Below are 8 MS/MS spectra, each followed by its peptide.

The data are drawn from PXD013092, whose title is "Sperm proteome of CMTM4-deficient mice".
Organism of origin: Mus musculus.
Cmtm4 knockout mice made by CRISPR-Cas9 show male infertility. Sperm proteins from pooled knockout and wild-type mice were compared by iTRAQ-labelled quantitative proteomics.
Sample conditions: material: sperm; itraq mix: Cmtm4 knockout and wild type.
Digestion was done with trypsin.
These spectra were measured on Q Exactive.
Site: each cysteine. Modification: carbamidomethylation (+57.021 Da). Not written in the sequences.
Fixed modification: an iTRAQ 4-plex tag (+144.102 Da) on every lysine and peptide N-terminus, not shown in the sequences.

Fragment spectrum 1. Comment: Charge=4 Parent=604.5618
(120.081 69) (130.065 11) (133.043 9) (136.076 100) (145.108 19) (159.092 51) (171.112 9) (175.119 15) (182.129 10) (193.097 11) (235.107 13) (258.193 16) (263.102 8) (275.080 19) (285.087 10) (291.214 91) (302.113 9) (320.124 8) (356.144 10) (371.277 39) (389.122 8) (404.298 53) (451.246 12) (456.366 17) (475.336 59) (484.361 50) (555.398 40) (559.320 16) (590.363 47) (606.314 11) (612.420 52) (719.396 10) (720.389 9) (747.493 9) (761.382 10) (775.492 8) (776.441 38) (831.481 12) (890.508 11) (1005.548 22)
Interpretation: LLLAGYDDFNCNVWDALK
Confidence: 99%
Modified residues: only the fixed ones
Calculated mass: 2414.2184 Da
From protein: Guanine nucleotide-binding protein G(I)/G(S)/G(T) subunit beta-1 (Gnb1, P62874)
Neutral mass: 2414.218 Da
Residues the ladder does not order: Y6-D7, D8-V13
Fragment annotation: 120.081 immonium F; 133.043 immonium C(cam); 136.076 immonium Y; 145.108 cleaved tag; 159.092 immonium W; 235.107 int(DF-CO); 258.193 b1; 263.102 int(DF); 275.080 int(NC); 291.214 y1; 302.113 int(WD); 371.277 b2; 389.122 int(NCN); 404.298 y2; 456.366 a3; 475.336 y3; 484.361 b3; 555.398 b4; 590.363 y4; 612.420 b5; 776.441 y5; 890.508 b7

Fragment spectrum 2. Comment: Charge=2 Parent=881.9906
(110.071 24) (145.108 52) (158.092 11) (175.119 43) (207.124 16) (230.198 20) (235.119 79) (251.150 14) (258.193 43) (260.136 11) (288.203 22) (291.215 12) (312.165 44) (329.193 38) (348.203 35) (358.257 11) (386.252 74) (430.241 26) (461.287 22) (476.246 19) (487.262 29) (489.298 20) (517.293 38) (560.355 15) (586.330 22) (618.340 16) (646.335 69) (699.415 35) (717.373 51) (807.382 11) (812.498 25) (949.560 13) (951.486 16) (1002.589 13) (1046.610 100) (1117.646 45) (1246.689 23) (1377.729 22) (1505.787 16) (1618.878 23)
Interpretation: LQMEAPHIIVGTPGR
Confidence: 99%
Modified residues: only the fixed ones
Calculated mass: 1761.9682 Da
From protein: Eukaryotic initiation factor 4A-I (Eif4a1, P60843)
Neutral mass: 1761.967 Da
Residues the ladder does not order: P13-G14
Fragment annotation: 110.071 immonium H; 145.108 cleaved tag; 158.092 y1-NH3; 175.119 y1; 207.124 int(PH-CO); 230.198 a1; 235.119 int(PH); 251.150 int(HI); 258.193 b1; 312.165 y3-NH3; 329.193 y3; 348.203 int(PHI); 358.257 a2; 386.252 b2; 430.241 y4; 461.287 int(PHII); 476.246 b7++; 487.262 y5; 489.298 a3; 517.293 b3; 560.355 int(PHIIV); 586.330 y6; 618.340 a4; 646.335 b4; 699.415 y7; 717.373 b5; 812.498 y8; 949.560 y9; 951.486 b7; 1046.610 y10; 1117.646 y11; 1246.689 y12; 1377.729 y13; 1505.787 y14

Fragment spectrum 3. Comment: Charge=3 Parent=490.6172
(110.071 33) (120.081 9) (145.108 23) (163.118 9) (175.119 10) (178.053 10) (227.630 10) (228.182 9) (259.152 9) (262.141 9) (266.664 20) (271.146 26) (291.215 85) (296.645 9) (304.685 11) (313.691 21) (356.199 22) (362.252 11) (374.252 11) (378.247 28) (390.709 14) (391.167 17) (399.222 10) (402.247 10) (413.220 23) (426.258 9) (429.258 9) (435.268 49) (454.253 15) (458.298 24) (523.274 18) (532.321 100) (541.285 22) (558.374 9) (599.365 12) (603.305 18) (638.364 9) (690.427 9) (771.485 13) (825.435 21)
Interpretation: ATHSIGNIPGSK
Confidence: 99%
Modified residues: only the fixed ones
Calculated mass: 1468.8242 Da
From protein: Fibrous sheath CABYR-binding protein (Fscb, A1EGX6)
Neutral mass: 1468.830 Da
Residues the ladder does not order: A1-H3, I5-G6
Fragment annotation: 110.071 immonium H; 145.108 cleaved tag; 227.630 b3++; 262.141 b4-H2O++; 266.664 y4++; 271.146 b4++; 291.215 y1; 356.199 b6++; 378.247 y2; 413.220 b7++; 426.258 a3; 435.268 y3; 454.253 b3; 523.274 b4-H2O; 532.321 y4; 541.285 b4; 825.435 b7

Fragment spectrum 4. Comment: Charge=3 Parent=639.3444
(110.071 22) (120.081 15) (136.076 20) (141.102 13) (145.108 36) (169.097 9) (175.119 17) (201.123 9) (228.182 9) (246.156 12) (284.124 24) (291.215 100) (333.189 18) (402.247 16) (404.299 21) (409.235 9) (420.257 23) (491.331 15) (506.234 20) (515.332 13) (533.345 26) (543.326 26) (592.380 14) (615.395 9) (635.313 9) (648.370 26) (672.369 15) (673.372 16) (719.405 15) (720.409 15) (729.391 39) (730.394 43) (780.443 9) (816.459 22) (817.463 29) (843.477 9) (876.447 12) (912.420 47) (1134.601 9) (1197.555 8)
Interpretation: TSPIEGLSGNPADLEK
Confidence: 99%
Modified residues: only the fixed ones
Calculated mass: 1915.0142 Da
From protein: Plasma membrane calcium-transporting ATPase 4 (Atp2b4, Q6Q477)
Neutral mass: 1915.011 Da
Residues the ladder does not order: P3-I4, L7-N10
Fragment annotation: 141.102 int(PA-CO); 145.108 cleaved tag; 169.097 int(PA); 201.123 int(LS); 246.156 b1; 284.124 int(PAD); 291.215 y1; 333.189 b2; 402.247 a3; 420.257 y2; 515.332 y3-H2O; 533.345 y3; 543.326 b4; 648.370 y4; 672.369 b5; 719.405 y5; 729.391 b6; 816.459 y6

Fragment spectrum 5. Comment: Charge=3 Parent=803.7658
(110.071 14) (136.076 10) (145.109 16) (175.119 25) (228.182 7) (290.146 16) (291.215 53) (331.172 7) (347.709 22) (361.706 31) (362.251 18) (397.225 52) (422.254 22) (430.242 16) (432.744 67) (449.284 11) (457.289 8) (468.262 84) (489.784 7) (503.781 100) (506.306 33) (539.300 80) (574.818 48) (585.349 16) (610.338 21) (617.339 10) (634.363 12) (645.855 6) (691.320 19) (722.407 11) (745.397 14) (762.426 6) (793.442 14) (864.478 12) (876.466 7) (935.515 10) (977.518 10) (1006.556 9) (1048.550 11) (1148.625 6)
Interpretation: LAQQHAAAAAAAAAATNQQGSAK
Confidence: 99%
Modified residues: only the fixed ones
Calculated mass: 2408.2764 Da
From protein: F-box-like/WD repeat-containing protein TBL1XR1 (Tbl1xr1, Q8BHJ5)
Neutral mass: 2408.276 Da
Residues the ladder does not order: L1-Q3
Fragment annotation: 110.071 immonium H; 145.109 cleaved tag; 291.215 y1; 361.706 b5++; 362.251 y2; 397.225 b6++; 432.744 b7++; 449.284 y3; 457.289 b3; 468.262 b8++; 503.781 b9++; 506.306 y4; 539.300 b10++; 574.818 b11++; 585.349 b4; 610.338 b12++; 617.339 y5-NH3; 634.363 y5; 645.855 b13++; 722.407 b5; 745.397 y6-NH3; 762.426 y6; 793.442 b6; 864.478 b7; 876.466 y7; 935.515 b8; 977.518 y8; 1006.556 b9; 1048.550 y9; 1148.625 b11

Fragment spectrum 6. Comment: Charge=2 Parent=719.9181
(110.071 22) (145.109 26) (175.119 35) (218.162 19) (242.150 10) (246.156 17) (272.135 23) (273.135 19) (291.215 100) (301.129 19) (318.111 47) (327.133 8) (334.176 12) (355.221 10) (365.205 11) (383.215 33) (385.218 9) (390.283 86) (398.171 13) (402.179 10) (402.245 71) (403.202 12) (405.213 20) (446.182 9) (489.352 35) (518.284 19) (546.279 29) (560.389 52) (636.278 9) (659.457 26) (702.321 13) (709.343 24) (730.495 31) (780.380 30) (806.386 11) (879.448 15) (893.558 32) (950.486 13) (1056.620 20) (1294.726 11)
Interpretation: THYYAVAVVK
Confidence: 99%
Modified residues: only the fixed ones
Calculated mass: 1437.8224 Da
Neutral mass: 1437.822 Da
Residues the ladder does not order: none
Fragment annotation: 110.071 immonium H; 145.109 cleaved tag; 218.162 a1; 242.150 int(AVA); 246.156 b1; 273.135 int(HY-CO); 291.215 y1; 301.129 int(HY); 327.133 int(YY); 334.176 int(YAV); 355.221 a2; 365.205 b2-H2O; 383.215 b2; 390.283 y2; 398.171 int(YYA); 405.213 int(YAVA); 489.352 y3; 518.284 a3; 546.279 b3; 560.389 y4; 659.457 y5; 709.343 b4; 730.495 y6; 780.380 b5; 879.448 b6; 893.558 y7; 950.486 b7; 1056.620 y8

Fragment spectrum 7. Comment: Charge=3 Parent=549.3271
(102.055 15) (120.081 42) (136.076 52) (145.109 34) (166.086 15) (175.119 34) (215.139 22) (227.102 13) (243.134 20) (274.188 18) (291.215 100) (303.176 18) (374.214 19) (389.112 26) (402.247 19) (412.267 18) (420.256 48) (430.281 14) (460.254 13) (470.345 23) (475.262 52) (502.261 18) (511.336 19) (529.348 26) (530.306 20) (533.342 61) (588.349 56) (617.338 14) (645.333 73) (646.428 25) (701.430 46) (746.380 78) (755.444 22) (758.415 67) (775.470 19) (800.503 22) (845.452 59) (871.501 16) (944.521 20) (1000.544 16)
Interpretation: VSEQGLIEILEK
Confidence: 99%
Modified residues: only the fixed ones
Calculated mass: 1644.9542 Da
From protein: Programmed cell death protein 5 (Pdcd5, P56812)
Neutral mass: 1644.959 Da
Residues the ladder does not order: V1-E3, Q4-G5
Fragment annotation: 102.055 immonium E; 145.109 cleaved tag; 274.188 y1-NH3; 291.215 y1; 402.247 y2-H2O; 420.256 y2; 460.254 b3; 533.342 y3; 617.338 a5; 645.333 b5; 646.428 y4; 758.415 b6; 775.470 y5; 871.501 b7; 1000.544 b8

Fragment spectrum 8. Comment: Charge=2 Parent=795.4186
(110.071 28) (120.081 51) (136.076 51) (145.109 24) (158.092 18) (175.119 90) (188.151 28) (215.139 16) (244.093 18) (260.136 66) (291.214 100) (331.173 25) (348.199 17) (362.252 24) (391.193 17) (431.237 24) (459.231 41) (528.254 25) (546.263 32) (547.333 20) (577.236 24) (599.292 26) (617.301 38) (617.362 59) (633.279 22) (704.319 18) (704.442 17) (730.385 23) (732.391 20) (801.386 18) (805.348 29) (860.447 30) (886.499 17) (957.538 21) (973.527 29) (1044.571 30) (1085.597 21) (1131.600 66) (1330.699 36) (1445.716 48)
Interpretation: DAQSAIQDLLSER
Confidence: 99%
Modified residues: only the fixed ones
Calculated mass: 1588.8178 Da
From protein: Golgin-45 (Blzf1, Q8R2X8)
Neutral mass: 1588.823 Da
Residues the ladder does not order: S11-E12
Fragment annotation: 145.109 cleaved tag; 158.092 y1-NH3; 175.119 y1; 244.093 int(QD); 260.136 b1; 331.173 b2; 391.193 y3; 431.237 a3; 459.231 b3; 528.254 b4-H2O; 546.263 b4; 599.292 b5-H2O; 617.301 b5; 617.362 y5; 730.385 b6; 732.391 y6; 860.447 y7; 973.527 y8; 1044.571 y9; 1131.600 y10; 1330.699 y12